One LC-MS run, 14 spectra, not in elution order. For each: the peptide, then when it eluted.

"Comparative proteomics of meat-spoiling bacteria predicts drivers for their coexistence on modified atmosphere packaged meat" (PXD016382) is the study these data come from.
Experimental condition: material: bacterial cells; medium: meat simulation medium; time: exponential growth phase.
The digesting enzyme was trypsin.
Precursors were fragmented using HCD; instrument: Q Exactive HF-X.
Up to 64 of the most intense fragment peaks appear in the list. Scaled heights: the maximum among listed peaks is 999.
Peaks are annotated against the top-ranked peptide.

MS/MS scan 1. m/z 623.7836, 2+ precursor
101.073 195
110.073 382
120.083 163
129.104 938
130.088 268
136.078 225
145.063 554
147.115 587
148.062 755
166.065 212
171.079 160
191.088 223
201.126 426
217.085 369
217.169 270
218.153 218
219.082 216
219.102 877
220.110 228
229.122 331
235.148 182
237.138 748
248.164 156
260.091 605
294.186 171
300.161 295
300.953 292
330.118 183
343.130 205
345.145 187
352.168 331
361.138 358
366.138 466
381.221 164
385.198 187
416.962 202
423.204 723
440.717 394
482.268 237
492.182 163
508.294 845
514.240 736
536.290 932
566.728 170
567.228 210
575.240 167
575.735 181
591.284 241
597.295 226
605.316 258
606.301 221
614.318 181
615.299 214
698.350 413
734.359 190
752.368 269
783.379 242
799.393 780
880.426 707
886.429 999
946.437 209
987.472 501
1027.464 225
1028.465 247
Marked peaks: y1 147.115; y2 294.186; y3 381.221; y4 482.268; y5 597.295; y6 698.350; y7 799.393; y8 886.429; y9 987.472; b2 145.063; b3 260.091; b4 361.138; y1-H2O 129.104; y1-NH3 130.088; b4-H2O 343.130; imm F 120.083
Proposed peptides:
1) SGDTSTTDTSFK, 0.99
Likely co-fragmented peptide: VHDAISEQM(ox)AE, charge 2, m/z 623.28; its peaks: y1 148.062; y2 219.102; b2 237.138; b3 352.168; y3 366.138; b4 423.204; b5 536.290; b7 752.368; b8 880.426; b9 1027.464
RT (min): 28.2

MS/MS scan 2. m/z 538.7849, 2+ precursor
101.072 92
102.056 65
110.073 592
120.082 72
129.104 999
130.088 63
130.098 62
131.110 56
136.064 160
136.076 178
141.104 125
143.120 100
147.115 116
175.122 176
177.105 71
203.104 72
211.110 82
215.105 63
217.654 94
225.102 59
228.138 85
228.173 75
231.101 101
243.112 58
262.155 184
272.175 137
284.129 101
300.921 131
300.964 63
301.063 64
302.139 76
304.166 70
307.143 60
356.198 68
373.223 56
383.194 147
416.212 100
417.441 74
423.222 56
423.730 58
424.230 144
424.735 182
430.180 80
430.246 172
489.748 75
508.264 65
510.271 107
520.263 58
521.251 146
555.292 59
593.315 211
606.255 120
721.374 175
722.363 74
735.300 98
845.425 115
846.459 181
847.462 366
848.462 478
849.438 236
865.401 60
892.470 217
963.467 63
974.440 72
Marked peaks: y1 175.122; y2 272.175; y3 373.223; y4 430.246; y5 593.315; y6 721.374; y7 849.438; y8 963.467; b2 228.138; b3 356.198; y7-H2O^2 416.212; b2-NH3 211.110; imm Q 101.072; imm Y 136.076
Proposed peptides:
1) INQQYGTPR, 0.99
RT (min): 26.8

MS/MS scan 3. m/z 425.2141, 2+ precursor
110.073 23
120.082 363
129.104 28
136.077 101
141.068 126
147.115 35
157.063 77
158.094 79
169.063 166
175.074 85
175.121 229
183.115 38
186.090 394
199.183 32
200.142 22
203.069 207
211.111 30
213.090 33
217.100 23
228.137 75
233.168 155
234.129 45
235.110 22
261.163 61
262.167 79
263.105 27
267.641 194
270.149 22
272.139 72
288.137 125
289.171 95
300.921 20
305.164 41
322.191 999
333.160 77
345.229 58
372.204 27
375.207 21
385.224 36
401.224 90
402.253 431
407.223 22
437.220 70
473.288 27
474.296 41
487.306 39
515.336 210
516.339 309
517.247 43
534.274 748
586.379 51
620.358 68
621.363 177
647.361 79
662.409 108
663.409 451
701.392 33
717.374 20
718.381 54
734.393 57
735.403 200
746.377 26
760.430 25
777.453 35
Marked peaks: y1 175.121; y2 322.191; y3 437.220; y4 534.274; y4^2 267.641; y5 647.361; b2 203.069; y1-NH3 158.094; y2-NH3 305.164; y4-NH3 517.247; a2 175.074; internal PD 213.090; internal DF-CO 235.110; internal DF 263.105; imm F 120.082
Proposed peptides:
1) SDIPDFR, 0.99
RT (min): 41.5

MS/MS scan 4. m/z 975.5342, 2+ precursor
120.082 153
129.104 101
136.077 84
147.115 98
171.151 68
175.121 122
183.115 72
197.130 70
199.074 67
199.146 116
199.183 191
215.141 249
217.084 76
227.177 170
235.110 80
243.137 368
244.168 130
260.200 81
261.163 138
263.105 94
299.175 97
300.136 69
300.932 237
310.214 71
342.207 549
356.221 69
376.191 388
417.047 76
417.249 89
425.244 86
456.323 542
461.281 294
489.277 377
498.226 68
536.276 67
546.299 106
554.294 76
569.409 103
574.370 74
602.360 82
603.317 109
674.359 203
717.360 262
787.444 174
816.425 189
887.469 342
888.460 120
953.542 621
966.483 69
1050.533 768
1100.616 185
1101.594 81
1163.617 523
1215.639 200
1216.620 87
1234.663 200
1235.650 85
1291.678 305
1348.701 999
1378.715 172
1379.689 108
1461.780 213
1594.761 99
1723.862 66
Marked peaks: y1 175.121; y3 417.249; y4 546.299; y5 603.317; y6 717.360; y7 816.425; y8 887.469; y9 1050.533; y10 1163.617; y11 1234.663; y12 1291.678; y13 1348.701; y14 1461.780; b2 227.177; b3 342.207; b4 489.277; b5 602.360; b8 787.444; a2 199.183; a4 461.281; a5 574.370; internal YA 235.110; internal FL 261.163; internal DF 263.105; internal LGGA 299.175; internal LDF 376.191; imm F 120.082; imm Y 136.077
Proposed peptides:
1) ILDFLGGAIYAVNGEIER, 0.99
Likely co-fragmented peptide: ELLSEYDFPGDDIPVLK, charge 2, m/z 975.50; its peaks: y1 147.115; b2 243.137; y2 260.200; b3 356.221; y4 456.323; y5 569.409; y9 953.542; y10 1100.616; y11 1215.639
RT (min): 65.3

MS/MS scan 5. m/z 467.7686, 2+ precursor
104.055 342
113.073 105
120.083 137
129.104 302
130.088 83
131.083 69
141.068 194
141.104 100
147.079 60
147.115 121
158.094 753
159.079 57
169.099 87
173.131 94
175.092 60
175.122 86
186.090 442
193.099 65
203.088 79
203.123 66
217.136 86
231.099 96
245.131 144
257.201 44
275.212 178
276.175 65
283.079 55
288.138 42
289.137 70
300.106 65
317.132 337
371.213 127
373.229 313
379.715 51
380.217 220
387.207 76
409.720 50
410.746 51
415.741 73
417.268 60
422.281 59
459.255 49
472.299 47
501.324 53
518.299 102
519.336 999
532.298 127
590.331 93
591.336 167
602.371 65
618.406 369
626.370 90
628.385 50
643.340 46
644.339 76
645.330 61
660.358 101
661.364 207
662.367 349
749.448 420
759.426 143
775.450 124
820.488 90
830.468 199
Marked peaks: y1 147.115; y2 275.212; y3 422.281; y4 519.336; y5 618.406; y6 749.448; y7 820.488; y7^2 410.746; b2 186.090; b3 317.132; y1-H2O 129.104; y1-NH3 130.088; y2-H2O 257.201; y4-H2O 501.324; b3-NH3 300.106; a2 158.094; a3 289.137; precursor-NH3^2 459.255; internal AM-CO 175.092; internal AM 203.088; internal PF-CO 217.136; internal PF 245.131; internal FK 276.175; internal PFK 373.229; internal VPFK 472.299; imm M 104.055; imm F 120.083
Proposed peptides:
1) NAMVPFKK, 0.99
RT (min): 32.5

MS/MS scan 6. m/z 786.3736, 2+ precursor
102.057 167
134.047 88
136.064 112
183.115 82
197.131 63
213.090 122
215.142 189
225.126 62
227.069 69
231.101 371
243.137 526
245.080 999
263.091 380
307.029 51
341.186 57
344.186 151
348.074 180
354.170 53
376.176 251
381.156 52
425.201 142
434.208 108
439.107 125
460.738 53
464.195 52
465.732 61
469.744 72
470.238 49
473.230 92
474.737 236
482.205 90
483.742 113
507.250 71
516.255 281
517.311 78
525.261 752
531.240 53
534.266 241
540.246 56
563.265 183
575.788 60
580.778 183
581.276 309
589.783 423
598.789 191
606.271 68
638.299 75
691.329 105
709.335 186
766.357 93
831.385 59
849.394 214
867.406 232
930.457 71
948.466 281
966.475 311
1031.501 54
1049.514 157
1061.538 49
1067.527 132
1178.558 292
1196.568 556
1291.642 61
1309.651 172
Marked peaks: y1 134.047; y2 263.091; y3 376.176; y5 606.271; b4 381.156; b5 482.205; b6 581.276; b7 638.299; b8 709.335; b9 766.357; b10 867.406; b10^2 434.208; b11 966.475; b11^2 483.742; b12 1067.527; b12^2 534.266; b13 1196.568; b13^2 598.789; b14 1309.651; y2-H2O 245.080; b5-H2O 464.195; b6-H2O 563.265; b8-H2O 691.329; b10-H2O 849.394; b10-H2O^2 425.201; b11-H2O 948.466; b11-H2O^2 474.737; b12-H2O 1049.514; b12-H2O^2 525.261; b13-H2O 1178.558; b13-H2O^2 589.783; b14-H2O 1291.642; a1 102.057; internal TE-H2O 213.090; internal EI-CO 215.142; internal EI-H2O 225.126; internal TE 231.101; internal EI 243.137; internal TEI 344.186; internal TEIE 473.230
Proposed peptides:
1) EGGHTVGAGTVTEIED, 0.99
RT (min): 44.0

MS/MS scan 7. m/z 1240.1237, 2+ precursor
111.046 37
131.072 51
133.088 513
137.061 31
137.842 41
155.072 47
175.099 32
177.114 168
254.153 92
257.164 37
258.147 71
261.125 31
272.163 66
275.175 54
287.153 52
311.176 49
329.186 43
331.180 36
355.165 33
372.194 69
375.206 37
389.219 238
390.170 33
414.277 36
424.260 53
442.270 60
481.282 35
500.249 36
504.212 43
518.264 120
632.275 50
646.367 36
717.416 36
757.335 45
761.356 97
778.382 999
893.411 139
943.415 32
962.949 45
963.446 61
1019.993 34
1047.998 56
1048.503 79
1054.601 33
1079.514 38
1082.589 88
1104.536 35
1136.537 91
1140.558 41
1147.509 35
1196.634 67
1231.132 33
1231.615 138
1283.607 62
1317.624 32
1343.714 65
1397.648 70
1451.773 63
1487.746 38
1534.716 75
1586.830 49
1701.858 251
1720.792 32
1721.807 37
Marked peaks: y2 275.175; y3 389.219; y4 518.264; y6 778.382; y7 893.411; y9 1079.514; y10 1136.537; y11 1283.607; y12 1397.648; y13 1534.716; y14 1720.792; y16^2 962.949; y18^2 1047.998; y19^2 1104.536; b3 272.163; b5 442.270; b10 1082.589; b11 1196.634; b12 1343.714; b15 1586.830; b16 1701.858; y2-H2O 257.164; y2-NH3 258.147; y3-NH3 372.194; y4-H2O 500.249; y6-NH3 761.356; b3-H2O 254.153; b5-H2O 424.260; a5 414.277; a10 1054.601; precursor-NH3^2 1231.615; internal PY 261.125; internal SALG 329.186; internal GLGF 375.206; internal PYE 390.170; internal PYEN 504.212; internal PYENQ 632.275; y16^2 M+1 963.446; y18^2 M+1 1048.503; y14 M+1 1721.807
Proposed peptides:
1) ISALGLGFWHNFGSVDPYENQK, 0.99
RT (min): 59.3

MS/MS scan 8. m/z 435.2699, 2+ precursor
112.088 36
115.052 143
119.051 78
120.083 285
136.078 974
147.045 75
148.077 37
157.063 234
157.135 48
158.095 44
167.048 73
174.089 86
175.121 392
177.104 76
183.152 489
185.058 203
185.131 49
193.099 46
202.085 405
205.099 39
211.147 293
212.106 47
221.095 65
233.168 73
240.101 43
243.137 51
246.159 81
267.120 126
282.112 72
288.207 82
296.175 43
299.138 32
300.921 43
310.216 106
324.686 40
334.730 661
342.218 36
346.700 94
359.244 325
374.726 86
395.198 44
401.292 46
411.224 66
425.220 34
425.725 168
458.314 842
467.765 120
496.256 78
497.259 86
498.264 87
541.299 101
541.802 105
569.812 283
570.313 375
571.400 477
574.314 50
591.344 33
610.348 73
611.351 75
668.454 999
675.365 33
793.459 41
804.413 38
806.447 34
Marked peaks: y1 175.121; y2 246.159; y3 359.244; y4 458.314; y5 571.400; y6 668.454; y6^2 334.730; b2 202.085; b3 299.138; y1-NH3 158.095; y3-NH3 342.218; b2-NH3 185.058; b3-NH3 282.112; b4-NH3 395.198; a2 174.089; internal LA-CO 157.135; internal PL-CO 183.152; internal LA 185.131; internal PL 211.147; internal NP 212.106; internal PLV 310.216; imm R-NH3 112.088
Proposed peptides:
1) SNPLVLAR, 0.99
RT (min): 41.0

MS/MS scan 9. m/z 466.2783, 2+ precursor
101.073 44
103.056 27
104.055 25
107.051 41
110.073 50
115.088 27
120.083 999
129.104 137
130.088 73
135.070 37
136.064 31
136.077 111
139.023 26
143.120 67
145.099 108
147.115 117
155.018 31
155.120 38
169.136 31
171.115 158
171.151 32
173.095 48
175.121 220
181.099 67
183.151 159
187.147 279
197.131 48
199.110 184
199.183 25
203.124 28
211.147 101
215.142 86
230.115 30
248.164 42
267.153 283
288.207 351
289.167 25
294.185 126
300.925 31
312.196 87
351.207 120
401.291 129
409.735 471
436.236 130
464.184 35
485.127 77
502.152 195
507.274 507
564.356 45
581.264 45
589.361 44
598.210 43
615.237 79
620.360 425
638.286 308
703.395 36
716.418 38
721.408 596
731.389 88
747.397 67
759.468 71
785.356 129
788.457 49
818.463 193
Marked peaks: y1 175.121; y2 289.167; y3 436.236; y4 507.274; y5 620.360; y6 721.408; y7 818.463; y7^2 409.735; b2 211.147; b3 312.196; y6-H2O 703.395; b3-H2O 294.185; a2 183.151; internal PT-CO 171.115; internal PT-H2O 181.099; internal TI-CO 187.147; internal TI-H2O 197.131; internal PT 199.110; internal TI 215.142; imm F 120.083
Proposed peptides:
1) LPTIAFNR, 0.99
RT (min): 46.6

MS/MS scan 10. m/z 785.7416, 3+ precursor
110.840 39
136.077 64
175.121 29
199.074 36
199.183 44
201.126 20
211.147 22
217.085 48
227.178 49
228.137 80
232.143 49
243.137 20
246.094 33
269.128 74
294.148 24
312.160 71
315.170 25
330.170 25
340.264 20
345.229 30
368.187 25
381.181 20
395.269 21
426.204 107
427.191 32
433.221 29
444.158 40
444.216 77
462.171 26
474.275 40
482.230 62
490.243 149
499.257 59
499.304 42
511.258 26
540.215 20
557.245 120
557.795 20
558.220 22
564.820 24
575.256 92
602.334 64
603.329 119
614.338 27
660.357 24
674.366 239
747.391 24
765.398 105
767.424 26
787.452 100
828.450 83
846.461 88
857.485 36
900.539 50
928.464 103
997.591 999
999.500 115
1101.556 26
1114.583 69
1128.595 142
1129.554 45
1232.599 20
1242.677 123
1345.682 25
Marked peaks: y1 175.121; y2 232.143; y3 345.229; y4 474.275; y5 602.334; y6 765.398; y7 928.464; y8 999.500; b5 660.357; b6 747.391; b7 846.461; b10 1114.583; b10^2 557.795; b11^2 614.338; b7-H2O 828.450; internal PGN 269.128; internal PGNIE 511.258; imm Y 136.077
Proposed peptides:
1) FVIHYSVPGNIEAYYQEIGR, 0.99
Likely co-fragmented peptide: ESINMPLIALGGSNR, charge 2, m/z 786.42; its peaks: b2 217.085; b3 330.170; y4 433.221; b4 444.216; y5 490.243; b5 575.256; y6 603.329; y7 674.366; y8 787.452; y9 900.539; y10 997.591; y12 1242.677
RT (min): 56.5

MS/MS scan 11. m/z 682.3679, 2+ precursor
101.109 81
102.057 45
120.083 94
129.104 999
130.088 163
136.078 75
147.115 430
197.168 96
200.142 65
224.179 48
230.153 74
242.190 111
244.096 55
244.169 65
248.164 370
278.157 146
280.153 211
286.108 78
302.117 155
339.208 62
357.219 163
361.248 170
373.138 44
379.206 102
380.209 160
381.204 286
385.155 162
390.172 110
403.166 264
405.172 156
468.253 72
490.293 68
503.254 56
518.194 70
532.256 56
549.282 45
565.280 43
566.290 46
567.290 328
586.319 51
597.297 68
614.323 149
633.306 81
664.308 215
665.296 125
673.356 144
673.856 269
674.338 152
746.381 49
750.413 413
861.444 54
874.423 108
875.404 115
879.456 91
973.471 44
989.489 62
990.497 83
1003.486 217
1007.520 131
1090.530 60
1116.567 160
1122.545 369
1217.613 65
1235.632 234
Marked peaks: y1 147.115; y2 248.164; y3 361.248; y4 490.293; y6 750.413; y7 879.456; y8 1007.520; y9 1122.545; y10 1235.632; b2 242.190; b3 357.219; b5 614.323; b8 1003.486; b9 1116.567; b10 1217.613; y1-H2O 129.104; y1-NH3 130.088; y2-H2O 230.153; y7-H2O 861.444; y8-NH3 990.497; b2-H2O 224.179; b3-H2O 339.208; b4-NH3 468.253; b5-NH3 597.297; a1 101.109; precursor-H2O^2 673.356; precursor-NH3^2 673.856; internal DQ 244.096; internal DQE 373.138; internal EPY 390.172; internal PYEL 503.254; imm E 102.057; imm Y 136.078
Proposed peptides:
1) KLDQEPYELTK, 0.99
RT (min): 35.7

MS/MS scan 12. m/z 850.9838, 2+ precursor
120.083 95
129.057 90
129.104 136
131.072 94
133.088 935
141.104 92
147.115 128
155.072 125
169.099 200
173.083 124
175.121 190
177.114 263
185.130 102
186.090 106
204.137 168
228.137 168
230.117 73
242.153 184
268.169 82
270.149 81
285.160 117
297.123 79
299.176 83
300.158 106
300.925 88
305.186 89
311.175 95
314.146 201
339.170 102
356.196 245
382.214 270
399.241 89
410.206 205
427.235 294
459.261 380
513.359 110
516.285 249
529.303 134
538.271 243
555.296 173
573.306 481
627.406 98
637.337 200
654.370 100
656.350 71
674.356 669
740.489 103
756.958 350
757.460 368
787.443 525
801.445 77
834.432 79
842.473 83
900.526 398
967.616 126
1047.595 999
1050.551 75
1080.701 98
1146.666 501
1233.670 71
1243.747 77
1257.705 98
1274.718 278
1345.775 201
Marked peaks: y1 147.115; y2 204.137; y3 305.186; y5 459.261; y6 516.285; y7 573.306; y8 674.356; y9 787.443; y10 900.526; y11 1047.595; y12 1146.666; y13 1274.718; y14 1345.775; b3 242.153; b4 356.196; b5 427.235; b6 555.296; b7 654.370; y1-H2O 129.104; y8-H2O 656.350; y13-NH3 1257.705; b4-NH3 339.170; b5-NH3 410.206; b6-NH3 538.271; b7-NH3 637.337; a5 399.241; precursor-NH3^2 842.473; internal NA 186.090; internal LN 228.137; internal GLN 285.160; internal LNA 299.176; imm F 120.083
Proposed peptides:
1) AGLNAQVFLLTGGPGTGK, 0.99
RT (min): 56.3

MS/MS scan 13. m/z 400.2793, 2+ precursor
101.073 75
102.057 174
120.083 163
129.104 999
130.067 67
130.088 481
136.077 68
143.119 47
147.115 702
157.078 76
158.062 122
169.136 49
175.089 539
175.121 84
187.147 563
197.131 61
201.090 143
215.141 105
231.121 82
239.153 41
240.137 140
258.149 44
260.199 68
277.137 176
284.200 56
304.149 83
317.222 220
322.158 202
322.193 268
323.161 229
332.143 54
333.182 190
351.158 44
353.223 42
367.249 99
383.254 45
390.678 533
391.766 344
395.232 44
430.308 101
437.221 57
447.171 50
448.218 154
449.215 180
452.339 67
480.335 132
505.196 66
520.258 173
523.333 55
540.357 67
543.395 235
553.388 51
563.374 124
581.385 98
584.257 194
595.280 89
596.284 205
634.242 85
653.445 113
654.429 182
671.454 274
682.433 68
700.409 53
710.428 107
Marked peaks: y1 147.115; y2 260.199; y3 317.222; y4 430.308; y5 543.395; y6 671.454; b5 540.357; b6 653.445; y1-H2O 129.104; y1-NH3 130.088; y6-NH3 654.429; b2-H2O 239.153; b2-NH3 240.137; b3-NH3 353.223; b5-NH3 523.333; precursor-NH3^2 391.766; internal LLG 284.200; imm Q 101.073
Proposed peptides:
1) KQLLGLK, 0.98
RT (min): 34.1

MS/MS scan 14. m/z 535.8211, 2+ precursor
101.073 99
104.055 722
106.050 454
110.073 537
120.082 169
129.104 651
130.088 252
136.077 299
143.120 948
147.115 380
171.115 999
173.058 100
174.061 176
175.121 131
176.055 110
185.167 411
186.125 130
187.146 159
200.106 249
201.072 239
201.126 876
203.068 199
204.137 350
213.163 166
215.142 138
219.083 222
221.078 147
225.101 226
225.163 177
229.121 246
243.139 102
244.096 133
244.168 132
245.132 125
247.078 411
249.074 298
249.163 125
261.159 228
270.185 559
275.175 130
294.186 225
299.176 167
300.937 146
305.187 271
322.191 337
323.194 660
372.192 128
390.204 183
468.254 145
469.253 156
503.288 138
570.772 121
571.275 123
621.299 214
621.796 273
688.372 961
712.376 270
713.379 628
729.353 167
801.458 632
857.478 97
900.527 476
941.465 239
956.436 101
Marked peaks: y1 147.115; y2 261.159; y3 390.204; y4 503.288; y6 688.372; y7 801.458; y8 900.527; b2 171.115; b3 270.185; y1-H2O 129.104; y1-NH3 130.088; y3-H2O 372.192; a2 143.120; internal LGQ 299.176; imm Q 101.073
Proposed peptides:
1) AVVLGQLENK, 0.99
RT (min): 41.5